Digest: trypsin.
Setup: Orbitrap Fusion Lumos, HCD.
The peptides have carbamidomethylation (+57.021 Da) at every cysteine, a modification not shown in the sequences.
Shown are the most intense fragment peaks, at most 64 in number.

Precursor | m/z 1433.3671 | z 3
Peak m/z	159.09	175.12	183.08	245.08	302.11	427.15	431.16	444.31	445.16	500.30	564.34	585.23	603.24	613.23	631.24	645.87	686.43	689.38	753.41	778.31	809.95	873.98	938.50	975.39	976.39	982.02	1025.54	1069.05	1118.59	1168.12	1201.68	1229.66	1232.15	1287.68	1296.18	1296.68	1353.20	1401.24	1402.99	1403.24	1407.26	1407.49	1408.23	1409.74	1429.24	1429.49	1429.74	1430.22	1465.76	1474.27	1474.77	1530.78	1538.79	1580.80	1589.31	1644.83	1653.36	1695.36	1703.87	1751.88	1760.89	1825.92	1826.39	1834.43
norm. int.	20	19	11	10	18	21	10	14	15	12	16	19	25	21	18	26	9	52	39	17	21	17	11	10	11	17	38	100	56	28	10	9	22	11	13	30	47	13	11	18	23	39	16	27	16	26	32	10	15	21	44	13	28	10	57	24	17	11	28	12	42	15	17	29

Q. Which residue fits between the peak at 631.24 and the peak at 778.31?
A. Spacing 147.07 -> phenylalanine (F), residue mass 147.07.

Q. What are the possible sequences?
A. EAEDWFNTQTEELNQQVVSSSEQLQSYQAEIIELRR, probability 99%

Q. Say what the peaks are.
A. 1069.05 y_18++; 1589.31 y_27++; 1118.59 y_19++; 689.38 y_11++; 1353.20 y_23++; 1474.77 y_25++ isotope; 1760.89 y_30++; 753.41 y_12++; 1025.54 y_17++; 1296.68 y_22++ isotope; 1834.43 y_31++; 1538.79 y_26++; 1703.87 y_29++; 1168.12 y_20++; 1409.74 y_24++; 645.87 y_10++; 603.24 a_5; 1644.83 y_28-NH3++; 1232.15 y_21++; 809.95 y_13++; 1474.27 y_25++; 613.23 b_5-H2O; 427.15 b_4-H2O; 159.09 imm. W; 175.12 y_1; 302.11 int DW; 631.24 b_5; 873.98 y_14++; 982.02 y_16++; 778.31 b_6; 564.34 y_9++; 445.16 b_4; 1825.92 y_31-NH3++; 1465.76 y_25-NH3++; 444.31 y_3; 1296.18 y_22++; 1401.24 y_24-NH3++; 1751.88 y_30-H2O++; 500.30 y_8++; 976.39 b_8-H2O isotope; 938.50 y_15++; 183.08 b_2-H2O; 1695.36 y_29-NH3++; 1580.80 y_27-NH3++; 975.39 b_8-H2O; 245.08 int ED; 431.16 int EDW; 686.43 y_5

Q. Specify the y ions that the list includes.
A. y1, y3, y5, y8, y9, y10, y11, y12, y13, y14, y15, y16, y17, y18, y19, y20, y21, y22, y23, y24, y25, y26, y27, y29, y30 and y31.